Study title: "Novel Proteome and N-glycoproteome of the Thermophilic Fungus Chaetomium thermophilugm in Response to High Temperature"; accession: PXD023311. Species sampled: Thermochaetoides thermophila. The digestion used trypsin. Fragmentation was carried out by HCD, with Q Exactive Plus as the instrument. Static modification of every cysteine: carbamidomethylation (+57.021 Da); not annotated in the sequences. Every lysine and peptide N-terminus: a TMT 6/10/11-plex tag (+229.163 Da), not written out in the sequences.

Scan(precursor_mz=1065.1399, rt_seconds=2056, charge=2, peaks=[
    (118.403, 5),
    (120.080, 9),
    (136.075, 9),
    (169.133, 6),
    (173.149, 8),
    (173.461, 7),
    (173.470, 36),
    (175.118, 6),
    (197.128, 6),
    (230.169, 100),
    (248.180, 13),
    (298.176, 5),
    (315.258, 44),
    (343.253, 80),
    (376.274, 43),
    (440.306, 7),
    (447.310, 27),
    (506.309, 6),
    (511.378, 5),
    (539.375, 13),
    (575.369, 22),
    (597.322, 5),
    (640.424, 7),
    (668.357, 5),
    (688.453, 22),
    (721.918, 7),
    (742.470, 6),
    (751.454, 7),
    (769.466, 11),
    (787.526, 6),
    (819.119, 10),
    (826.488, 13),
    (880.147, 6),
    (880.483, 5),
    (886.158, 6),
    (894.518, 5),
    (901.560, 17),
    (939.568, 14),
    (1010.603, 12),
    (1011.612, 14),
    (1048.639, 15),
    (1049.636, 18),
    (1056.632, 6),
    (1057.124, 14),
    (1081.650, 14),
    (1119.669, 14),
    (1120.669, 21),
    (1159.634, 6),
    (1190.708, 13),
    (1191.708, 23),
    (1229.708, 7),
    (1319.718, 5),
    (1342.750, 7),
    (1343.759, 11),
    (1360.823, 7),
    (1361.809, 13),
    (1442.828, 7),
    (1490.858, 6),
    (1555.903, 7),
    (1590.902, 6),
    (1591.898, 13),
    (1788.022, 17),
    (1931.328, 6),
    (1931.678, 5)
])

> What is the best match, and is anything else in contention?
LPVTEGLAAFNVLQAK, probability 99%

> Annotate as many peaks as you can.
376.274 → y1
447.310 → y2
575.369 → y3
688.453 → y4
787.526 → y5
901.560 → y6
1048.639 → y7
1119.669 → y8
1190.708 → y9
1360.823 → y11
1590.902 → y13
343.253 → b1
440.306 → b2
539.375 → b3
640.424 → b4
769.466 → b5
826.488 → b6
939.568 → b7
1010.603 → b8
1081.650 → b9
1342.750 → b11
751.454 → b5-18
315.258 → a1
511.378 → a3
1056.632 → parent-17^2+
169.133 → int(PV-28)
197.128 → int(PV)
298.176 → int(PVT)
597.322 → int(PVTEGL)
120.080 → immonium F
230.169 → tag ion
1011.612 → b8 13C
1049.636 → y7 13C

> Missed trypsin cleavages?
No missed cleavages.

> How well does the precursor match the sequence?
We calculate m/z 1065.1404, so the error is -0.4 ppm.

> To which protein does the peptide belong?
Chromatin modification-related protein EAF6 (CTHT_0056650, G0SCB7, Chaetomium thermophilum), residues 840 to 855.

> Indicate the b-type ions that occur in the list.
b1, b2, b3, b4, b5, b6, b7, b8, b9 and b11.